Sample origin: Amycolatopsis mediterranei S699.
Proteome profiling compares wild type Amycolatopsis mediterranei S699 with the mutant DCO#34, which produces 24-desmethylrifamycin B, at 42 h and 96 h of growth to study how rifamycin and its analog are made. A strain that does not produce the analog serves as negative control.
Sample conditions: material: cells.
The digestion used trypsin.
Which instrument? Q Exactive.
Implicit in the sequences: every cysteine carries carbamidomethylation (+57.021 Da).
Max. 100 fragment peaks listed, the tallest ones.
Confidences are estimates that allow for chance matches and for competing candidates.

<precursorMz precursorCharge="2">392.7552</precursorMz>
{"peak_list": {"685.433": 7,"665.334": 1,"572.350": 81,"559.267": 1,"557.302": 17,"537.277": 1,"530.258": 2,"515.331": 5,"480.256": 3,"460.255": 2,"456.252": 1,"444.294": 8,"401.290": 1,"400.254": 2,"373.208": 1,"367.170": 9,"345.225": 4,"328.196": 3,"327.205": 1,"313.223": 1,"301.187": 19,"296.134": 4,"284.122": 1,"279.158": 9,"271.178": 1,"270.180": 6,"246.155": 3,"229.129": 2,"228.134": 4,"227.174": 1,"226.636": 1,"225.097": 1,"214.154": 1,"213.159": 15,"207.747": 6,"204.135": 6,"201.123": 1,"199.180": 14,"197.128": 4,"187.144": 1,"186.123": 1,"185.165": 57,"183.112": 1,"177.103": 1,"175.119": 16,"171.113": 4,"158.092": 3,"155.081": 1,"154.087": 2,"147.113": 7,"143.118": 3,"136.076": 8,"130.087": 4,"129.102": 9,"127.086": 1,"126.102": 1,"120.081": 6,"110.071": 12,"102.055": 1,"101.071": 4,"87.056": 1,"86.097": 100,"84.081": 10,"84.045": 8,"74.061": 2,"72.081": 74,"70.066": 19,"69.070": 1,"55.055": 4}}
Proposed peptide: VLGAVVAR (firm)
Bonds covered: 7 of 7; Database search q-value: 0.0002; Neutral mass: 783.496 Da; Residues whose order the peaks leave open: none
Fragment assignments:
72.081,imm(V)
86.097,imm(L/I)
143.118,int. LG-CO
158.092,y1-NH3
171.113,int. LG
175.119,y1
185.165,a2
213.159,b2
228.134,int. GAV
229.129,y2-NH3
246.155,y2
270.180,b3
327.205,int. GAVV
328.196,y3-NH3
345.225,y3
444.294,y4
515.331,y5
572.350,y6
685.433,y7